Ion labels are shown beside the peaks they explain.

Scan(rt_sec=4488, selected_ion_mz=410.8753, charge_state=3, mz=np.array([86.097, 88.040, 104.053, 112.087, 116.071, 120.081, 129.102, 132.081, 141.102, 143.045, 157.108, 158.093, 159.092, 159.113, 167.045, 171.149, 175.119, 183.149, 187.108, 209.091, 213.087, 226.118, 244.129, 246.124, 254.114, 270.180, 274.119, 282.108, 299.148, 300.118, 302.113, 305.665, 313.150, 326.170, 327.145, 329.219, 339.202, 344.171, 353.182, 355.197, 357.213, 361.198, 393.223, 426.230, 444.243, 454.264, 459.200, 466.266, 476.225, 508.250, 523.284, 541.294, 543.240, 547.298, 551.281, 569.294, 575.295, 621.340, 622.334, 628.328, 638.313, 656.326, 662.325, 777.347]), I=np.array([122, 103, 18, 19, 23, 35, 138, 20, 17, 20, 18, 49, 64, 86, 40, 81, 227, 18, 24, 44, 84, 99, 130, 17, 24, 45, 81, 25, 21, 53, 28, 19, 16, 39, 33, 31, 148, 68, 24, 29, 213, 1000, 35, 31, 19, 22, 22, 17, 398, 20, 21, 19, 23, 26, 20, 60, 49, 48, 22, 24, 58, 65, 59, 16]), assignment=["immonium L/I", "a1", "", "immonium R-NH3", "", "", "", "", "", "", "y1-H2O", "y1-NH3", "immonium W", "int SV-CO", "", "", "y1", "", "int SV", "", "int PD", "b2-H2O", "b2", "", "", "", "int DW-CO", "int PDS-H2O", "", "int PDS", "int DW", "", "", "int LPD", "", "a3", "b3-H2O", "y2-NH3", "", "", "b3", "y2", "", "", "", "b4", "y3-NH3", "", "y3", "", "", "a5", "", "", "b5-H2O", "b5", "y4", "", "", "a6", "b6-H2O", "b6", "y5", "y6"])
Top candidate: DKLPDSVDWR
Assignment confidence: confident
Mods: none | Calculated monoisotopic mass: 1229.6041 Da | Precursor mass error: +0.0 ppm | Explained intensity: 79% | Backbone bonds with an ion: 8 of 9 | Source protein: Cysteine proteinase (LOC100805702, I1MXL3) | Protein's organism: Glycine max | Specificity: one end was not made by the enzyme

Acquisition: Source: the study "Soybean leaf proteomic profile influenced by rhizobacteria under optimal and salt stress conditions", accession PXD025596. This one is from Glycine max. Soybean seeds were inoculated with the rhizobacteria Rhizobium sp. SL42, Hydrogenophaga sp. SL48, or both, with or without Bradyrhizobium japonicum, and grown under optimal or 150 mM NaCl conditions. Leaf proteomes were compared between inoculated and control plants to study growth promotion and salt stress responses. Recorded for this sample: material: leaf; setting: growth chamber, vermiculite; time: 28 days after planting. Digestion protease: trypsin. Instrument of acquisition: Q Exactive HF.